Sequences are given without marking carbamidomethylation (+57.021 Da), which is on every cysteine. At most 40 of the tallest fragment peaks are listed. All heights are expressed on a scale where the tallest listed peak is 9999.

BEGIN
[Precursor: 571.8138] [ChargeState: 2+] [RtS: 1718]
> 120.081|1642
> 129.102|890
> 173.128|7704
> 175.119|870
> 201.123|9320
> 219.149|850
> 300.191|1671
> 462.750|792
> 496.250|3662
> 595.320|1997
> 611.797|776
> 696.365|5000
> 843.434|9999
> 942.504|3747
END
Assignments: 175.12 is y1 | 496.25 is y4 | 595.32 is y5 | 696.37 is y6 | 843.43 is y7 | 942.50 is y8 | 201.12 is b2 | 300.19 is b3 | 462.75 is y8-H2O^2 | 173.13 is a2 | 120.08 is imm(F)
Suggested sequence: SLVFTVSSFR
Confidence in the match: very strong
Modified residues: none
Molecular formula: C53H83N13O15
Cleavages seen: 6 of 9
Observed mass: 1141.613 Da
Residues the ladder does not order: S1-L2, S7-F9

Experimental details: The sample: material: biological traces on historical clothing; extract: SDS-PAGE single band, trypsin digest. Proteins were cut into peptides with trypsin. Tandem mass spectra were obtained on Orbitrap Astral.